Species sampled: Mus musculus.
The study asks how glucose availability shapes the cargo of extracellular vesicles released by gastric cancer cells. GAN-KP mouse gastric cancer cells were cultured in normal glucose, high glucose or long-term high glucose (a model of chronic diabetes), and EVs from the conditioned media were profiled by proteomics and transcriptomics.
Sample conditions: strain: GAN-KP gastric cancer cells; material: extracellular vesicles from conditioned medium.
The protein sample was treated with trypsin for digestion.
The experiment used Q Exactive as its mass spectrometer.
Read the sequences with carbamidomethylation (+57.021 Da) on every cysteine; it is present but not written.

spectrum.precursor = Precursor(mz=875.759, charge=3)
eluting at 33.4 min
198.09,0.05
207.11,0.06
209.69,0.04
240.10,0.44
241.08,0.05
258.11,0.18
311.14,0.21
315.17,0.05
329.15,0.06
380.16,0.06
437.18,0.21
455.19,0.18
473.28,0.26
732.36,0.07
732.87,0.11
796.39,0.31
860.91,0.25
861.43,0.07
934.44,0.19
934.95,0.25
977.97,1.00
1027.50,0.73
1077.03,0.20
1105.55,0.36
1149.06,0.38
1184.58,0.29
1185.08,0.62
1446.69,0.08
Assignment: EQASGVVSFEQPEYSVSRGDQVAR
Estimated probability: 0.90
Other contenders: n/a
Modified residues: none | Theoretical neutral mass: 2624.2467 Da | Explained intensity: 89% | Bond coverage: 11 of 23 | Protein: Integrin beta-4 (Itgb4, A2A863) | Residues: 988-1011 | Taxon: Mus musculus | Precursor neutral mass: 2624.255 Da | Order not shown by the fragments: E1-Q2, P12-D20, Q21-R24
Fragment assignments:
240.10 → b2-H2O
241.08 → b2-NH3
258.11 → b2
311.14 → b3-H2O
315.17 → internal ASGV
329.15 → b3
455.19 → b5-H2O
473.28 → y4
732.36 → y13++
732.87 → y13++ iso1
796.39 → y14++
860.91 → y15++
934.44 → y16++
977.97 → y17++
1027.50 → y18++
1077.03 → y19++
1105.55 → y20++
1149.06 → y21++
1184.58 → y22++
1185.08 → y22++ iso1
1446.69 → y13-NH3